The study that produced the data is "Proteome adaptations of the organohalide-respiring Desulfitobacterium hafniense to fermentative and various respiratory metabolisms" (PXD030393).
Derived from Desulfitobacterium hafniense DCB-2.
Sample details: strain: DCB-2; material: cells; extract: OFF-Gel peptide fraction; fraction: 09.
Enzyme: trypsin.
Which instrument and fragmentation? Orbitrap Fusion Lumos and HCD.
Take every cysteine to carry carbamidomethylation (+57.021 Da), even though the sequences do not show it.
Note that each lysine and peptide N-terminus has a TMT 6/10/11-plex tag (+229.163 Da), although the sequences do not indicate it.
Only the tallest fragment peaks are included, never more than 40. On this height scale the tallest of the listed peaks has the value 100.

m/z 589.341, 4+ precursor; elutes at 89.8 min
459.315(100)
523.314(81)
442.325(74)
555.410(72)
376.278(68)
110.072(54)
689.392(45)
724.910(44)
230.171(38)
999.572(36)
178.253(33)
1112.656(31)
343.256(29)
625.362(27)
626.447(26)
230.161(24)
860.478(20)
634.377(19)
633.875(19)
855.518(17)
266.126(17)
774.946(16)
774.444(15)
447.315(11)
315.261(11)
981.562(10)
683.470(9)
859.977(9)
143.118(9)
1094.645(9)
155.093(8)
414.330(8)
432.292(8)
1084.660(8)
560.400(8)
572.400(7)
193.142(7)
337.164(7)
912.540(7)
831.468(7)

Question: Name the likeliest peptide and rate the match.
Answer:
1) LVIAGGDGSIHQAVNGLM(+15.99)K - very high

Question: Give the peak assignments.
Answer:
110.072 imm. H
230.171 cleaved tag
266.126 internal HQ
315.261 a1
337.164 internal HQA
343.256 b1
376.278 y1
414.330 a2
442.325 b2
459.315 y2-CH4SO
523.314 y2
555.410 b3
572.400 y3-CH4SO
625.362 b11 2+
626.447 b4
683.470 b5
689.392 b12 2+
724.910 b13 2+
774.444 b14 2+
774.946 b14 2+ 13C
831.468 b15 2+
855.518 b7
859.977 b16 2+
912.540 b8
981.562 b9-H2O
999.572 b9
1084.660 a10
1094.645 b10-H2O
1112.656 b10

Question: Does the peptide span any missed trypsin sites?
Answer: No.